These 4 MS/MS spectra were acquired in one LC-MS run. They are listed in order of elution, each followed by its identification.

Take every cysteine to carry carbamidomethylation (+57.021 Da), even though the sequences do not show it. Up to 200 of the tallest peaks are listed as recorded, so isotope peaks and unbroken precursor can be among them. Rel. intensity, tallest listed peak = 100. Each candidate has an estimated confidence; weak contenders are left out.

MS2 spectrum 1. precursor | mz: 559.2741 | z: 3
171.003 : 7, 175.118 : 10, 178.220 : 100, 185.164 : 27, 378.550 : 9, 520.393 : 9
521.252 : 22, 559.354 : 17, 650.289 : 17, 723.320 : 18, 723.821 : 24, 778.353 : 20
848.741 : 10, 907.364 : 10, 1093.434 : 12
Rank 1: VLQK(gg)DAEQESQMR (confidence 90%)
Fragment annotation: {"185.164": "a2", "723.821": "y11-NH3²⁺", "521.252": "y4", "778.353": "y6", "723.320": "y11-H2O²⁺", "650.289": "y5", "175.118": "y1"}

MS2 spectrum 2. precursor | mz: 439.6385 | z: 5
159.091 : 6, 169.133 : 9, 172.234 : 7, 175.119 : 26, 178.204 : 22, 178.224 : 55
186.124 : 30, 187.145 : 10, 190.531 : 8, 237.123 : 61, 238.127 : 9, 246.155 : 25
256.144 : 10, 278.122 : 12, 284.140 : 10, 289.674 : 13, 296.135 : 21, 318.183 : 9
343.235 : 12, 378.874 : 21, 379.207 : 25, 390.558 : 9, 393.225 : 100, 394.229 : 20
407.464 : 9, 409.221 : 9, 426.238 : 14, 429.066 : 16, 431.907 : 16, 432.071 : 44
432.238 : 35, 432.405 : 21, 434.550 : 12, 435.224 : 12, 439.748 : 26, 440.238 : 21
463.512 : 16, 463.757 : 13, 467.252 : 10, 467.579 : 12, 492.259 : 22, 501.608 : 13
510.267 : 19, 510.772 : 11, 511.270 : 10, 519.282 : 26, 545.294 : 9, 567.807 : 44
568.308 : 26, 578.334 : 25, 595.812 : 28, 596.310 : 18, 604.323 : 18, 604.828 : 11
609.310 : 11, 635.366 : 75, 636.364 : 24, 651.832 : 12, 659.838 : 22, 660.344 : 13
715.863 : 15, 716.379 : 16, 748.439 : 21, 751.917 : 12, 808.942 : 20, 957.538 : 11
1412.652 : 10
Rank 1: GATYGKPVHHGVNQLK(gg)FAR (confidence 90%)
Fragment annotation: {"393.225": "y3", "635.366": "y4", "175.119": "y1", "246.155": "y2", "636.364": "y4 isotope", "659.838": "b13²⁺", "748.439": "y5", "394.229": "y3 isotope", "808.942": "y13²⁺", "660.344": "b13²⁺ isotope", "751.917": "y12-NH3²⁺", "318.183": "y4²⁺"}
Probable second peptide in the scan: SAHLTNPWNEHKPVK/4 at m/z 440.23, with b3 296.135, y3 343.235, b4 409.221, b5 510.267

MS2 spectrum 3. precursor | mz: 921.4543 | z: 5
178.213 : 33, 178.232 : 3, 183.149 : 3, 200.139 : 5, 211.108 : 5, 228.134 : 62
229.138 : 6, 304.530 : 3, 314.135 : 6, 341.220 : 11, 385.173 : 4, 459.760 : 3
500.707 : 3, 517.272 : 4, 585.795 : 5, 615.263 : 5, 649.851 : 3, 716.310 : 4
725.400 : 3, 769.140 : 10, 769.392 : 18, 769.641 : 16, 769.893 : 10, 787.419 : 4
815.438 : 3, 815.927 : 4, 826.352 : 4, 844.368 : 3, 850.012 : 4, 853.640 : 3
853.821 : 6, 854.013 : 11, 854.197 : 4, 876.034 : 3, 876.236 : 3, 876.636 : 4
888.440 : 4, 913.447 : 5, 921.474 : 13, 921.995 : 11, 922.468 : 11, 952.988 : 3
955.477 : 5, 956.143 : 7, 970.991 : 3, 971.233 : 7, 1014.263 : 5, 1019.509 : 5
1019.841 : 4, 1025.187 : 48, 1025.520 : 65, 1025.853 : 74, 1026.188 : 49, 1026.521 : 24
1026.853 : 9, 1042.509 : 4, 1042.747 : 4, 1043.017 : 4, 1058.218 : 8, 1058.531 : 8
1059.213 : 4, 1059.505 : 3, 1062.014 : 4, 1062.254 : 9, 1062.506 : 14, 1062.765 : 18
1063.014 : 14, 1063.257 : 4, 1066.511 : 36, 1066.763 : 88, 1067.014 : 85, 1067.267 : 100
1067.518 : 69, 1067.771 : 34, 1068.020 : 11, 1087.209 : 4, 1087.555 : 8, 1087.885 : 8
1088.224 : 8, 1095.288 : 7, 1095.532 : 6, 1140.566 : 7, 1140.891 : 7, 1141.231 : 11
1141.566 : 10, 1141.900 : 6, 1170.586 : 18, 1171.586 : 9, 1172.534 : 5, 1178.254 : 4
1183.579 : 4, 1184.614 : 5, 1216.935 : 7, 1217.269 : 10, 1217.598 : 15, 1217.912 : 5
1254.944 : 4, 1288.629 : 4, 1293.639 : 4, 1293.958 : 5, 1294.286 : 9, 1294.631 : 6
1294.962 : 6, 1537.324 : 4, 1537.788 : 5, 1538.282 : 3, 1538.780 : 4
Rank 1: LNIPDTATETQCSVPIQCTDKTDKQEALFKPQAK(gg)DDINR (confidence 90%)
Fragment annotation: {"1025.853": "y25³⁺ 2nd isotope", "1025.520": "y25³⁺ isotope", "228.134": "b2", "1026.188": "y25³⁺ 3rd isotope", "1025.187": "y25³⁺", "1170.586": "y9", "1217.598": "y30³⁺ 2nd isotope", "341.220": "b3", "1141.231": "y28³⁺ 2nd isotope", "1141.566": "y28³⁺ 3rd isotope", "1217.269": "y30³⁺ isotope", "1171.586": "y9 isotope", "1058.218": "y26³⁺", "1140.891": "y28³⁺ isotope", "1140.566": "y28³⁺", "1216.935": "y30³⁺", "314.135": "internal PDT", "229.138": "b2 isotope", "615.263": "y5-NH3", "200.139": "a2", "955.477": "b9", "585.795": "y9²⁺", "211.108": "b2-NH3", "517.272": "y4", "1087.209": "y27³⁺", "385.173": "internal PDTA", "1293.639": "y32³⁺", "649.851": "y10²⁺", "815.438": "y13²⁺", "876.236": "y37⁵⁺ isotope", "876.034": "y37⁵⁺"}

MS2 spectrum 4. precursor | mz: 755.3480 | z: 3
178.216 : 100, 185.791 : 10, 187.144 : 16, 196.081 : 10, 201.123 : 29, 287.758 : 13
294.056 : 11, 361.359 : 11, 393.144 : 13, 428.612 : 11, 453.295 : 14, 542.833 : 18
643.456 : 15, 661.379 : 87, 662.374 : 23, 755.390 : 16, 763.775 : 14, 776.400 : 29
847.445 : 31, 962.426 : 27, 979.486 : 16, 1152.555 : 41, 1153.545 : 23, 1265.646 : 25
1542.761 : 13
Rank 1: EVSYQNDYISSMADPFK(gg)R (confidence 90%)
Fragment annotation: {"661.379": "y4", "1152.555": "y9", "847.445": "y6", "776.400": "y5", "201.123": "a2", "1265.646": "y10", "393.144": "internal NDY"}

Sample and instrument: Sample: Homo sapiens. Sample conditions: strain: HEK293T; material: cells; genotype: mysterin wild type overexpression; extract: K-ε-GG ubiquitin remnant peptide enrichment. Proteolysis was carried out with trypsin. The mass spectrometer used was Orbitrap Fusion Lumos, with HCD as the fragmentation method.